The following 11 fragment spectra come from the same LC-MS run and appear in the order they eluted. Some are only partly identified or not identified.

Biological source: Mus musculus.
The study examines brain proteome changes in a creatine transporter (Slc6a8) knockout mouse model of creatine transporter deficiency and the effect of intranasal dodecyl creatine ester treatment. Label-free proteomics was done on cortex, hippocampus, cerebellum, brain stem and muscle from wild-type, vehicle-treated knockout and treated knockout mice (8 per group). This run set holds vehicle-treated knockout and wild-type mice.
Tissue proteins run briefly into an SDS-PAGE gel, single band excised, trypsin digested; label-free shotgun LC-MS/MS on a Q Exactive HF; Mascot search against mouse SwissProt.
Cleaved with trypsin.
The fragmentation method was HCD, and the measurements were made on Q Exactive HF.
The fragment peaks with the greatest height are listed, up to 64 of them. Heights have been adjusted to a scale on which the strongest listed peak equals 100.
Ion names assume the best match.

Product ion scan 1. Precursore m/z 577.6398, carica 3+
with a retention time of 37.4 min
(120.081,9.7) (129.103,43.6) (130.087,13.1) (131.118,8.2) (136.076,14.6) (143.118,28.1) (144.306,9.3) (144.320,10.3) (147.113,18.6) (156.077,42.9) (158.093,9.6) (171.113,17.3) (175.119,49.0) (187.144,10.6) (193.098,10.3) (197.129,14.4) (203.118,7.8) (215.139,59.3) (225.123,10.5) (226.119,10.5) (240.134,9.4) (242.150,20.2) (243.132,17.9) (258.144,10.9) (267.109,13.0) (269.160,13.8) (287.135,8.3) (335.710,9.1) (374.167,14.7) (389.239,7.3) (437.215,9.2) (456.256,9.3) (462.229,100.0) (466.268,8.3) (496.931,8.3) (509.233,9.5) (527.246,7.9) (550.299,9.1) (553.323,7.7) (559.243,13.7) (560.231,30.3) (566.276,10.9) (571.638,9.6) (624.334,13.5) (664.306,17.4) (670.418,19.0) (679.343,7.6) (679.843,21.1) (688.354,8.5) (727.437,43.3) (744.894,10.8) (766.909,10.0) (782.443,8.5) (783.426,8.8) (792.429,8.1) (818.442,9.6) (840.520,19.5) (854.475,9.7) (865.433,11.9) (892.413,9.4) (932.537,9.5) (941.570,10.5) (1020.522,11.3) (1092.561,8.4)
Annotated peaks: 156.077 [y1], 215.139 [a2], 225.123 [b2-H2O], 243.132 [b2], 269.160 [y2], 466.268 [b4-H2O], 496.931 [y12+++], 509.233 [y4-H2O], 527.246 [y4], 566.276 [y9-NH3++], 571.638 [prec-H2O+++], 624.334 [y10++], 664.306 [y5], 679.343 [y11-H2O++], 679.843 [y11-NH3++], 688.354 [y11++], 744.894 [y12++], 792.429 [y13-H2O++], 892.413 [y7], 1020.522 [y8]
ID: EIIQVQKEVHEELH [very high, 99%]

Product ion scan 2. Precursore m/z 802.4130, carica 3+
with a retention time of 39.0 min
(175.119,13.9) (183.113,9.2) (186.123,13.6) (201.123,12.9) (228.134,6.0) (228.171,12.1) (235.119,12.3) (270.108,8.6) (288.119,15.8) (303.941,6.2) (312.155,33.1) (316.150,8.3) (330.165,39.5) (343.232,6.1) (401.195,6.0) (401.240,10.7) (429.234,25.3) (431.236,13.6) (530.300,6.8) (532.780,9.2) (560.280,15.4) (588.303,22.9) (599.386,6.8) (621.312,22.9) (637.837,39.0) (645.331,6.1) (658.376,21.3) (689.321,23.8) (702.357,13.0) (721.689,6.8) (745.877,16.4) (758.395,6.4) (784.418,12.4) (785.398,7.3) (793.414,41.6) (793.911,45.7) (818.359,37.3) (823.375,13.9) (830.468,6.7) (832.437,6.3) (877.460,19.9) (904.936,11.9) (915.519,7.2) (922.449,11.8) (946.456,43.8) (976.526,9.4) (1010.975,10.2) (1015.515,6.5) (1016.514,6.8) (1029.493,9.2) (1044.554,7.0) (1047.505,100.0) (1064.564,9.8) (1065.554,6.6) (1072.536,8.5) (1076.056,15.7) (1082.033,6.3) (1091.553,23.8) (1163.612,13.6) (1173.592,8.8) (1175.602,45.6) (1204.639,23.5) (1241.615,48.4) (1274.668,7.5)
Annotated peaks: 228.171 [y2-H2O], 343.232 [y3], 532.780 [b9++], 599.386 [y5], 621.312 [y10++], 721.689 [y18+++], 1015.515 [y8], 1016.514 [y8 isotope], 1064.564 [b9], 1082.033 [y18++], 1163.612 [b10], 1241.615 [y10]
ID: IKPHLMSQEVPEDWDKQPVK selected as M+1 [low, 45%]

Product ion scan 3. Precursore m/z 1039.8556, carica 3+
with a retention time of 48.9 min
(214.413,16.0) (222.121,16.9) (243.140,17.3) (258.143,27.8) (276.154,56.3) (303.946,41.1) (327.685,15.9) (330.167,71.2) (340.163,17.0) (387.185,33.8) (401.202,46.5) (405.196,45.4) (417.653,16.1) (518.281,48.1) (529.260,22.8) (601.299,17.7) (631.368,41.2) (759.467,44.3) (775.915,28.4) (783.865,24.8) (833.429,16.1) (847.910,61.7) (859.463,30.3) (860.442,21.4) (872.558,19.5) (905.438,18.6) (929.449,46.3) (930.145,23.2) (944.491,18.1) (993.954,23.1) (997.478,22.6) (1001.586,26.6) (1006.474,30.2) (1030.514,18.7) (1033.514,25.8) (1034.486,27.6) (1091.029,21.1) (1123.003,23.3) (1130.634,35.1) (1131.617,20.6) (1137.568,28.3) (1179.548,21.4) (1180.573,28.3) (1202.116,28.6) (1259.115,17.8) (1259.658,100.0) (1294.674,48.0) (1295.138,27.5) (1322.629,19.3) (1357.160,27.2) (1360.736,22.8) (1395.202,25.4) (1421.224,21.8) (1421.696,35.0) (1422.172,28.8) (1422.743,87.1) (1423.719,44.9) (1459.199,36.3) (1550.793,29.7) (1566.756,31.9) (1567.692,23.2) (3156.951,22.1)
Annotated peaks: 401.202 [b4], 529.260 [b5], 775.915 [b14++], 1033.514 [prec-H2O+++], 1180.573 [b21++], 1259.658 [b12-H2O], 1294.674 [y22++], 1322.629 [b23++], 1550.793 [b14], 1566.756 [y13]
ID: AELSQKIGELHAC(cam)IEASHQEQRQVQAR selected as M+1 [very low, 10%]; AELSQKIGELHAC(cam)IEASHQ(deam)EQRQVQAR [very low, 10%]; AELSQKIGELHAC(cam)IEASHQEQ(deam)RQVQAR [very low, 10%]; AELSQKIGELHAC(cam)IEASHQEQRQ(deam)VQAR [very low, 5%]
A deamidated peptide is hard to tell from a heavier isotope of the unmodified one.

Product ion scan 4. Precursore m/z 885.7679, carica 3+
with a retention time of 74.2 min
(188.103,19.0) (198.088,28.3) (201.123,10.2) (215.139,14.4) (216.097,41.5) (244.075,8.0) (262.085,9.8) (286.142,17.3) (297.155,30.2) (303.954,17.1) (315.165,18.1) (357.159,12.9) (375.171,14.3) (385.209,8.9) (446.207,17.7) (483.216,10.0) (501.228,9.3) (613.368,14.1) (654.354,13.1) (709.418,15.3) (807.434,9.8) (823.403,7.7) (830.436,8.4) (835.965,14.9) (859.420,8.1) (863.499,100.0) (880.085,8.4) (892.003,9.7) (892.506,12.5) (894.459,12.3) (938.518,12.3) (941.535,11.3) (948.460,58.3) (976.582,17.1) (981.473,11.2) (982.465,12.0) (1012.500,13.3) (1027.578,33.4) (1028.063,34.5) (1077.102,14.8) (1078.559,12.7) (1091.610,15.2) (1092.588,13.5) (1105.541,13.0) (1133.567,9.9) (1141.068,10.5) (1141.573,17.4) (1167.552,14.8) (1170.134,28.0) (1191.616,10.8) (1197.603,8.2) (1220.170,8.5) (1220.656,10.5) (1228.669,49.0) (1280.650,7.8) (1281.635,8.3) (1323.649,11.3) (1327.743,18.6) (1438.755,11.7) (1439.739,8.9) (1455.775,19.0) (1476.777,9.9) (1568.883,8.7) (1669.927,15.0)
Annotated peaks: 244.075 [b2-H2O], 262.085 [b2], 357.159 [b3-H2O], 375.171 [b3], 446.207 [b4], 880.085 [prec-NH3+++], 894.459 [y7], 948.460 [y17++], 1012.500 [y18++], 1105.541 [y19++], 1141.068 [y20++], 1141.573 [y20++ isotope], 1167.552 [b21-H2O++], 1191.616 [y10-H2O], 1197.603 [y21++], 1323.649 [y12]
ID: C(cam)TLAWKPPLQDGGSDITNYIVER + a sodium ion in place of a proton (+21.982 Da) (site open) [low, 40%]

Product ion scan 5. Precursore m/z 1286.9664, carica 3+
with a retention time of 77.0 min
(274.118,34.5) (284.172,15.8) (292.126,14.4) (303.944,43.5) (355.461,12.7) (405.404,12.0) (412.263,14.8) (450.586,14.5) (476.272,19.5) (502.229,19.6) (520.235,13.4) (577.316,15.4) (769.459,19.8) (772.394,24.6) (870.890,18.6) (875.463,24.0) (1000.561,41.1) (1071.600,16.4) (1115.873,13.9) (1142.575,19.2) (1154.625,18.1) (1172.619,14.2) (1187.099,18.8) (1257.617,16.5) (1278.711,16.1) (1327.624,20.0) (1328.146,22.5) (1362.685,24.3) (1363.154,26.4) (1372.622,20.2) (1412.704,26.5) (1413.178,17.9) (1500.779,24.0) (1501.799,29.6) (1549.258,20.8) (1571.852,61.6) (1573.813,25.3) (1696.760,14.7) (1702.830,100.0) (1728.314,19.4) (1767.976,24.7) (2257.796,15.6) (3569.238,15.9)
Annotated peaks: 274.118 [b3-H2O], 284.172 [y2], 292.126 [b3], 412.263 [y3], 502.229 [b5-H2O], 520.235 [b5], 772.394 [y7], 1142.575 [y10], 1187.099 [y20++], 1257.617 [y11], 1327.624 [y23++], 1363.154 [y24++], 1372.622 [y12], 1412.704 [y25++], 1549.258 [y27++]
ID: GSFIDLEC(cam)IVAGSHPISIQ(deam)WFKDDQEISASDKHK [moderate, 75%]

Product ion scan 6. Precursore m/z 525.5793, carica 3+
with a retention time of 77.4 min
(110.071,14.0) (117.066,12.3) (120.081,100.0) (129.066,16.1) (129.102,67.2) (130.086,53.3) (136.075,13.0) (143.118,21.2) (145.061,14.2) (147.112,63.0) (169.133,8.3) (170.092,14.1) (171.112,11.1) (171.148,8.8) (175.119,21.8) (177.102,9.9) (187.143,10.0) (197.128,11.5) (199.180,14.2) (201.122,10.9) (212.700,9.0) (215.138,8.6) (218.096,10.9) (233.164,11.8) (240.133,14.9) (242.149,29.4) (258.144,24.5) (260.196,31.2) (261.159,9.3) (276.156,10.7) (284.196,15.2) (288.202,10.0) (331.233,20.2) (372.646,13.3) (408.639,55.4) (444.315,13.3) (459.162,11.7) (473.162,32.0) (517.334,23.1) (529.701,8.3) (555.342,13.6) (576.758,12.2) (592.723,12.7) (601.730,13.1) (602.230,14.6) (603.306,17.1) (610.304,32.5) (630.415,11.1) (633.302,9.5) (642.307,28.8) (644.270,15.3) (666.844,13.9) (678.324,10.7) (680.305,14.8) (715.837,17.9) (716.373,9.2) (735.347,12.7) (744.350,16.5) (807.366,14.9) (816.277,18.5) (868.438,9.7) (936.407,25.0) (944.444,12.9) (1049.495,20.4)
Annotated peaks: 117.066 [a2], 120.081 [immonium F], 129.102 [y1-H2O], 130.086 [y1-NH3], 145.061 [b2], 147.112 [y1], 187.143 [y3++], 240.133 [LGS-H2O internal], 258.144 [LGS internal], 260.196 [y2], 517.334 [y5], 576.758 [y10-H2O++], 630.415 [y6], 633.302 [y11-H2O++], 642.307 [y11++], 715.837 [y12++], 735.347 [y13-H2O++], 744.350 [y13++], 816.277 [b7]
ID: SGFIEEDELGSILK and a calcium ion in place of two protons (+37.947 Da), position not fixed by the fragments [high, 90%]

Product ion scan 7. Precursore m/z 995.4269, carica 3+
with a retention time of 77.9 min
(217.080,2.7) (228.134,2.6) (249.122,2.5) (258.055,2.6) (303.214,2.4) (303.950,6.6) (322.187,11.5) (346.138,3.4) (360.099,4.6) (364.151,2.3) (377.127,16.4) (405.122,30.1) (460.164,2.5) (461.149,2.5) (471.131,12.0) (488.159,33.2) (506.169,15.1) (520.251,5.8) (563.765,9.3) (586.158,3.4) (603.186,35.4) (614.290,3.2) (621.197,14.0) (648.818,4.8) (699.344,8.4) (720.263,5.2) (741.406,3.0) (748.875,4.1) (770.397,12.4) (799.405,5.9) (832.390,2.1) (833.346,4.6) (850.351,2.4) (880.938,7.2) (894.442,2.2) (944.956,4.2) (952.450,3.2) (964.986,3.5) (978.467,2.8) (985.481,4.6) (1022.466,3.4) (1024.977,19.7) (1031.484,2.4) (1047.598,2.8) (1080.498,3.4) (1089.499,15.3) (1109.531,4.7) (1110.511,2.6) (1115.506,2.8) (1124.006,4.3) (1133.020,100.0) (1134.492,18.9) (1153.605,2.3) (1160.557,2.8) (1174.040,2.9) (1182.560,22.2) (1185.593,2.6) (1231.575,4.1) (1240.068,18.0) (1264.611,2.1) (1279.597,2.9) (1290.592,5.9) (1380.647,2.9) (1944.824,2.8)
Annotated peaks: 217.080 [TD internal], 249.122 [FT internal], 258.055 [b2], 322.187 [y2], 346.138 [N(-nh3)FT internal], 364.151 [FTD internal], 377.127 [a3], 405.122 [b3], 488.159 [b4-H2O], 506.169 [b4], 520.251 [y8++], 563.765 [y9++], 603.186 [b5-H2O], 614.290 [y4], 621.197 [b5], 648.818 [y11++], 699.344 [y12++], 720.263 [b6], 748.875 [y13++], 770.397 [y5], 799.405 [y14++], 880.938 [y15++], 944.956 [y16++], 1022.466 [y8-NH3], 1024.977 [y17++], 1080.498 [y18-H2O++], 1089.499 [y18++], 1124.006 [y19-H2O++], 1133.020 [y19++], 1174.040 [y20-NH3++], 1182.560 [y20++], 1240.068 [y21++], 1279.597 [y11-NH3], 1290.592 [y22++], 1380.647 [y12-NH3]
ID: C(cam)N(-nh3)FTDVSEC(cam)QYTVTGLSPGDRYEFR [moderate, 75%]

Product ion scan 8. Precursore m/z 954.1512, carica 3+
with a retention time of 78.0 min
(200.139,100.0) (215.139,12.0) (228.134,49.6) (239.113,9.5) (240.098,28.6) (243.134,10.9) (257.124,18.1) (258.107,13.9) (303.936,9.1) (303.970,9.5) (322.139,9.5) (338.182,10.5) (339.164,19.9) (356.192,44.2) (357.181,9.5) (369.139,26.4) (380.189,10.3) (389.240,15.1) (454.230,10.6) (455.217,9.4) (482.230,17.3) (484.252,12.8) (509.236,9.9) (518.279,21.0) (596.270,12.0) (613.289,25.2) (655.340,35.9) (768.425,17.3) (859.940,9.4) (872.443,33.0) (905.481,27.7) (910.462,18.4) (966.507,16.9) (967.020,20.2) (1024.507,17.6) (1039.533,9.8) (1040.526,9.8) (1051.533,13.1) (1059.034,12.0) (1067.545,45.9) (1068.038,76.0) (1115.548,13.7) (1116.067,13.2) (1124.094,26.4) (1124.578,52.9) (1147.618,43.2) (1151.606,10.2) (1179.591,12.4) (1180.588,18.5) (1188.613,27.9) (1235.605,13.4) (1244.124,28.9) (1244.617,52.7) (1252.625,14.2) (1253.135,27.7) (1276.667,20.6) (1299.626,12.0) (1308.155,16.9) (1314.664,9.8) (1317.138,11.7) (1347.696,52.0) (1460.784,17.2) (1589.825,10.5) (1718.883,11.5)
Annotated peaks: 200.139 [a2], 215.139 [LT internal], 228.134 [b2], 240.098 [QE-H2O internal], 243.134 [EI internal], 257.124 [QQ internal], 258.107 [QE internal], 338.182 [b3-H2O], 339.164 [b3-NH3], 356.192 [b3], 380.189 [IHE internal], 389.240 [y3], 484.252 [b4], 509.236 [HELE internal], 518.279 [y4], 596.270 [b5-NH3], 613.289 [b5], 655.340 [y5], 768.425 [y6], 859.940 [y15++], 905.481 [y7], 910.462 [y16++], 967.020 [y17++], 1024.507 [y18++], 1059.034 [y19-H2O++], 1068.038 [y19++], 1116.067 [y20-NH3++], 1124.578 [y20++], 1147.618 [y10], 1180.588 [y21-NH3++], 1244.124 [y22-H2O++], 1244.617 [y22-NH3++], 1253.135 [y22++], 1276.667 [y11], 1308.155 [y23-H2O++], 1317.138 [y23++], 1347.696 [y12], 1460.784 [y13], 1589.825 [y14], 1718.883 [y15]
ID: NLQQEISDLTEQ(deam)IAEGGKHIHELEK [very high, 98%]

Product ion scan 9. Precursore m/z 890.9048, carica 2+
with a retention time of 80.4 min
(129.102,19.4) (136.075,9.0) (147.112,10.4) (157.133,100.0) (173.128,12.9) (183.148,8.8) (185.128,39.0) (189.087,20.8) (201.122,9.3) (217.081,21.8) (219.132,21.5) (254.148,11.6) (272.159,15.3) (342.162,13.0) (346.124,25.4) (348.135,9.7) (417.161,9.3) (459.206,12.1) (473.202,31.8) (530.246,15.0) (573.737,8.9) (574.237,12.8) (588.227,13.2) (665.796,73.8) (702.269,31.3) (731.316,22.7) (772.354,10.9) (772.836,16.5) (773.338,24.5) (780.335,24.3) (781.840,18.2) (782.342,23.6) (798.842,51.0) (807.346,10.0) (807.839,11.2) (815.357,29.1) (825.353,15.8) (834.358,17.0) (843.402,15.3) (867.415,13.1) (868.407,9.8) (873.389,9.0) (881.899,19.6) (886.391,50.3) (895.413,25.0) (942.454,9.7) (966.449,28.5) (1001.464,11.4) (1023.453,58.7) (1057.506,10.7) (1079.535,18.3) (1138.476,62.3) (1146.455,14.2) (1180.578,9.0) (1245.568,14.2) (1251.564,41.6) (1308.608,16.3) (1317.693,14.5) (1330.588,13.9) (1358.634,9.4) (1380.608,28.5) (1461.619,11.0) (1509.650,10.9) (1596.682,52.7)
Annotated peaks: 157.133 [a2], 185.128 [b2], 189.087 [TS internal], 201.122 [y2-H2O], 217.081 [SE internal], 219.132 [y2], 254.148 [b3-H2O], 272.159 [b3], 346.124 [SEE internal], 459.206 [ISEE internal], 530.246 [b5], 588.227 [y5], 665.796 [b12++], 702.269 [y6], 731.316 [b13++], 772.836 [b14-H2O++], 773.338 [b14-H2O++ isotope], 781.840 [b14++], 782.342 [b14++ isotope], 798.842 [y14++], 815.357 [y7], 825.353 [b15++], 867.415 [a8], 881.899 [prec-H2O++], 886.391 [y8], 895.413 [b8], 966.449 [b9], 1023.453 [y9], 1079.535 [b10], 1138.476 [y10], 1251.564 [y11], 1330.588 [b12], 1380.608 [y12], 1461.619 [b13], 1509.650 [y13], 1596.682 [y14]
ID: AISEELDHALNDMTSI, carrying a sodium ion in place of a proton (+21.982 Da) at an undetermined site [high, 90%]

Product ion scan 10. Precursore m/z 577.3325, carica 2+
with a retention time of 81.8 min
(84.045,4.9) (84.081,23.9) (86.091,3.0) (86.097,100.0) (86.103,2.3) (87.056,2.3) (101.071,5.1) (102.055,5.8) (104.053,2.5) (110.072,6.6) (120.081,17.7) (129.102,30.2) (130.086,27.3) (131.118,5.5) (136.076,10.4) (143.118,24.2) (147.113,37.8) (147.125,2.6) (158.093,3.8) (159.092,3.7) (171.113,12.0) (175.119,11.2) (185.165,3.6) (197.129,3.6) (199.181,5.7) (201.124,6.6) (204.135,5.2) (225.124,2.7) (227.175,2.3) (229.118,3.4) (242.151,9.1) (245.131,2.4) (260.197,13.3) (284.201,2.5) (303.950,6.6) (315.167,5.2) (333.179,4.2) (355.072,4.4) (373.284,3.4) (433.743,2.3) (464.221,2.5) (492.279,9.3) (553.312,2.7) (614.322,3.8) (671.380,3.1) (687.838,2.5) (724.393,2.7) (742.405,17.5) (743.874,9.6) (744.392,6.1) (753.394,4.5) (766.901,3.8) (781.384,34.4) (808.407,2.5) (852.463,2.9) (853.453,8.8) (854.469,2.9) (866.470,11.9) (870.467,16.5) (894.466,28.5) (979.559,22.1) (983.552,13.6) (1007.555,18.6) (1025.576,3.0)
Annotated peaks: 84.045 [immonium Q-NH3], 84.081 [immonium K-NH3], 86.097 [immonium L/I], 101.071 [immonium Q], 120.081 [immonium F], 129.102 [y1-H2O], 130.086 [y1-NH3], 143.118 [a2], 147.113 [y1], 171.113 [b2], 199.181 [LL-CO internal], 227.175 [LL internal], 242.151 [LQ internal], 260.197 [y2], 373.284 [y3], 492.279 [y8++], 724.393 [y6-H2O], 742.405 [y6], 753.394 [a7], 781.384 [b7], 852.463 [y7-H2O], 866.470 [a8], 870.467 [y7], 894.466 [b8], 979.559 [a9], 983.552 [y8], 1007.555 [b9]
ID: GLLQAFELLK with a sodium ion in place of a proton (+21.982 Da); the site is not settled [high, 90%]

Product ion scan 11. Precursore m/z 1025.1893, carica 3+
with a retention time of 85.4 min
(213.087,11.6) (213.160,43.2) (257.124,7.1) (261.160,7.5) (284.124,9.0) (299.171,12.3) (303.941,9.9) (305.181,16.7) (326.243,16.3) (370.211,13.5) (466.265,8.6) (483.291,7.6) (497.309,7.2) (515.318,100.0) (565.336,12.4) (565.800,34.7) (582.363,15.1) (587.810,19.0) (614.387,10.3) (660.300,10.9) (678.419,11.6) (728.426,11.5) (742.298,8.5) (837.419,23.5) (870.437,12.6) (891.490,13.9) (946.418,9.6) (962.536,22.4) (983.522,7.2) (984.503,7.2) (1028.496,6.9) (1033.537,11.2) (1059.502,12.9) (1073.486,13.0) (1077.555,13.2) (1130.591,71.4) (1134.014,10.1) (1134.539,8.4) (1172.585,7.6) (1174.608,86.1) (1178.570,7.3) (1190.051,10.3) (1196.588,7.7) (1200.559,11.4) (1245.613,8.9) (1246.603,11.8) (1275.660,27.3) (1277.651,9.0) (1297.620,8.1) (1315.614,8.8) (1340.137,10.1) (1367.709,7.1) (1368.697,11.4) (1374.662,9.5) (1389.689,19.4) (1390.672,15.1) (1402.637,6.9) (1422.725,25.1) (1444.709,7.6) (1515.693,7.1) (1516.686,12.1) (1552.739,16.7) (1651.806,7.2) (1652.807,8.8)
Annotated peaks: 213.087 [PD internal], 213.160 [b2], 257.124 [ANA internal], 284.124 [PDA internal], 299.171 [IAN internal], 305.181 [y3], 326.243 [b3], 370.211 [IANA internal], 497.309 [y5-H2O], 515.318 [y5], 565.336 [b6-NH3], 582.363 [b6], 587.810 [y11++], 614.387 [y6], 660.300 [PDAYNV internal], 678.419 [b7-NH3], 728.426 [y7], 891.490 [y8], 962.536 [y9], 1077.555 [y10], 1174.608 [y11], 1190.051 [y21++], 1246.603 [y22++], 1275.660 [y12], 1374.662 [y25++], 1389.689 [b13], 1422.725 [y13], 1552.739 [b14], 1651.806 [b15], 1652.807 [b15 isotope]
ID: LVIANALIEDEGEYVFTPDAYNVPLSAK and a sodium ion in place of a proton (+21.982 Da), position not fixed by the fragments [high, 90%]